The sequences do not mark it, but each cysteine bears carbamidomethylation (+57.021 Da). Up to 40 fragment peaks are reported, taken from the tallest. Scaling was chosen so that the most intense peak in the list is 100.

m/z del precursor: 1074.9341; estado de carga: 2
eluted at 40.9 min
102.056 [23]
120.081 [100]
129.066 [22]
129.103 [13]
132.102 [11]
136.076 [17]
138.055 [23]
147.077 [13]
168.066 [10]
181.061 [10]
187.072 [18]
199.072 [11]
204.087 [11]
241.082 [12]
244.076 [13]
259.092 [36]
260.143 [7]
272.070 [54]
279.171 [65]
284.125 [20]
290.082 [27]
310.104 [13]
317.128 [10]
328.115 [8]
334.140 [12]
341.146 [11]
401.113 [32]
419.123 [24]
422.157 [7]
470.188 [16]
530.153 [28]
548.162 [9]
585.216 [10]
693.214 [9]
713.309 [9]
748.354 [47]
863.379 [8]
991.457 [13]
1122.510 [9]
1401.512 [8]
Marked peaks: y1 +L = 132.102, y2 +F = 279.171, y7 = 748.354, y8 +D = 863.379, y9 +K = 991.457, y10 +M = 1122.510, b2 +EC = 290.082, b3 +E = 419.123, b4 +E = 548.162, b11 = 1401.512, b2-H2O = 272.070, b3-H2O = 401.113, b4-H2O = 530.153, b5-H2O = 693.214, a1 = 102.056, internal GE = 187.072, internal EE-H2O = 241.082, internal EE = 259.092, internal MK = 260.143, internal PGE = 284.125, internal CGV = 317.128, internal GEF = 334.140, internal PGEG = 341.146, internal EEY = 422.157, internal PGEGE = 470.188, F immonium = 120.081, Y immonium = 136.076
Sequences that fit:
1) ECEEYCGVMKDPGEGEFL 99%
Mods: only the fixed ones
Chemical formula: C90H133N21O34S3
Explained intensity: 79%
Cleavages seen: 9 of 17
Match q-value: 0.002
Protein match: Protein AMBP (LOC100136563, A0A1S3LTS1)
Neutral mass: 2147.854 Da

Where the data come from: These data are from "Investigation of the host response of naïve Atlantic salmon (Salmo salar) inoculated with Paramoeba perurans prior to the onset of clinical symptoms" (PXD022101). The biological source of the sample is Salmo salar. Sample details: material: blood serum. Protease used: trypsin. Precursors were fragmented using HCD; instrument: Q Exactive.